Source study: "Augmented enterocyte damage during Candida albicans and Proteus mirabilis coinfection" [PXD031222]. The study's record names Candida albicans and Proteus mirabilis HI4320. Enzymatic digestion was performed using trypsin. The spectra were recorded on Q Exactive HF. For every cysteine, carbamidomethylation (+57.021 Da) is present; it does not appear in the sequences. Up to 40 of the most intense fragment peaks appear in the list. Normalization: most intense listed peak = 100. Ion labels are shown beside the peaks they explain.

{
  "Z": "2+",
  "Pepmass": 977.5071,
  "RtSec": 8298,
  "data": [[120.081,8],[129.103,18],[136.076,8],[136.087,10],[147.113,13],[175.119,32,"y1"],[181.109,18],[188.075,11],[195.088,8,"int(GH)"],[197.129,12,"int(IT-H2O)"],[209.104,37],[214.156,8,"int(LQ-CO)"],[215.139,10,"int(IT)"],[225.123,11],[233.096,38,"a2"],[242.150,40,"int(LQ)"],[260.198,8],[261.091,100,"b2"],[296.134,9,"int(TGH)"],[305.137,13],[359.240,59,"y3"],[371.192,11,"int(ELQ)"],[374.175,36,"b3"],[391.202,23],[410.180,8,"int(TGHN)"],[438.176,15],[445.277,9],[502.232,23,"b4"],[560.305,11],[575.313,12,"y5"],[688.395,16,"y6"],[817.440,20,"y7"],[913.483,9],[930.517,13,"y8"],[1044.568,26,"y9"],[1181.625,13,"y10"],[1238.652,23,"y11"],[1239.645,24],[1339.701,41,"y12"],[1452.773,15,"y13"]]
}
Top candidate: MELQITGHNIELTDALR
Confidence: 0.99
Runners-up: none
Chemical formula: C83H140N24O28S | Monoisotopic mass: 1952.9990 Da | Bond coverage: 13 of 16 | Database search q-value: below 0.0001